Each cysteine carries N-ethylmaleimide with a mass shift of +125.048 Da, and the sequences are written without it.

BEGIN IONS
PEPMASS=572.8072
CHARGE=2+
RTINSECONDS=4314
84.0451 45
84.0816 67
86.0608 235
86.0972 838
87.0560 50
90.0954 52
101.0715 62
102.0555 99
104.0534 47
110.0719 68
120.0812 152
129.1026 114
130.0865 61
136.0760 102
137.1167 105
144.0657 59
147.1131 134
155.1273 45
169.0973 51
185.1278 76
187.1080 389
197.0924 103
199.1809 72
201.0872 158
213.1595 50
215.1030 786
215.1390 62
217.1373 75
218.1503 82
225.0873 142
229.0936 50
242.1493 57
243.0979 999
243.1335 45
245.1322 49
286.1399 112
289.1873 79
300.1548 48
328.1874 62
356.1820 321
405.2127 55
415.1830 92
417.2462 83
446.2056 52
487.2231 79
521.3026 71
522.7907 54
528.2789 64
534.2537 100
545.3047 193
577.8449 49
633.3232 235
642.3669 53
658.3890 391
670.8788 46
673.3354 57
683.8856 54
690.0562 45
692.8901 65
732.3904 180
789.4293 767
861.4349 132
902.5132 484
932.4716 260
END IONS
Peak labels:
147.1131,y1
218.1503,y2
289.1873,y3
417.2462,y4
545.3047,y5
658.3890,y6
789.4293,y7
902.5132,y8
243.0979,b2
356.1820,b3
487.2231,b4
129.1026,y1-H2O
130.0865,y1-NH3
528.2789,y5-NH3
225.0873,b2-H2O
86.0608,a1
215.1030,a2
328.1874,a3
215.1390,internal EI-CO
217.1373,internal IM-CO
242.1493,internal LQ
243.1335,internal EI
245.1322,internal IM
84.0451,imm. E-H2O
84.0816,imm. K-NH3
86.0972,imm. L/I
101.0715,imm. Q
102.0555,imm. E
104.0534,imm. M
Candidates, best first:
#1 (ac)-AEIMLQQAAK, 75%

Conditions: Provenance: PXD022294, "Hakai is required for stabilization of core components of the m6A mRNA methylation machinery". Sample source (organism): Drosophila melanogaster. Sample conditions: strain: S2R+; material: cells; silac mix: Hakai knockdown (heavy) vs lacZ control knockdown (light), forward. The peptides come from proteins digested with trypsin. Acquired on Q Exactive Plus with HCD.